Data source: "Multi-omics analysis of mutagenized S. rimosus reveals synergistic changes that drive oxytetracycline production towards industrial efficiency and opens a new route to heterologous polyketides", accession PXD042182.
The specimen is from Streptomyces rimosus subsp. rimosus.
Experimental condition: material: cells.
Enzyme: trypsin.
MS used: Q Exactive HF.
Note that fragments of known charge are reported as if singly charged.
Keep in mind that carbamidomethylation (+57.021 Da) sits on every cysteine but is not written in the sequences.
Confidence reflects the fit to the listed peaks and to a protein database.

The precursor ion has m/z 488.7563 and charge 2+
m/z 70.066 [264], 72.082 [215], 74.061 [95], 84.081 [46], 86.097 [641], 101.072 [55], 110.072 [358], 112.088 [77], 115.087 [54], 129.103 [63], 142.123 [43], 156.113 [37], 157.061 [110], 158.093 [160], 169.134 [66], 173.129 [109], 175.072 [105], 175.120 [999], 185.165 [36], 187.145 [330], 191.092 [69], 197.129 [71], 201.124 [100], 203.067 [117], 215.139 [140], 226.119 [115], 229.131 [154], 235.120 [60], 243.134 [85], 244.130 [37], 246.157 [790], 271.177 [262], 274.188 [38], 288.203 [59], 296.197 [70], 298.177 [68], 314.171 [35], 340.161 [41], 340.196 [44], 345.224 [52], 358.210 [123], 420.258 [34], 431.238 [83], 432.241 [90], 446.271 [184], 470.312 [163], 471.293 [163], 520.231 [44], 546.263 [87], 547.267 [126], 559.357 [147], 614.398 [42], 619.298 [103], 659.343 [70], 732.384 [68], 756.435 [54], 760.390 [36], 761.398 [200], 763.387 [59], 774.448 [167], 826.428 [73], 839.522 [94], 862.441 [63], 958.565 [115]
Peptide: SDGGTLTAVR
ID confidence: 0.99
Could also be: none
Theoretical neutral mass: 975.4985 Da
Backbone bonds with an ion: 6 of 9
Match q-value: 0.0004
Organism: Streptomyces rimosus
Annotated peaks: 175.120 (y1) | 274.188 (y2) | 345.224 (y3) | 446.271 (y4) | 559.357 (y5) | 774.448 (y8) | 203.067 (b2) | 158.093 (y1-NH3) | 271.177 (y5-H2O^2) | 756.435 (y8-H2O) | 175.072 (a2) | 72.082 (imm. V) | 74.061 (imm. T) | 86.097 (imm. L/I) | 112.088 (imm. R-NH3)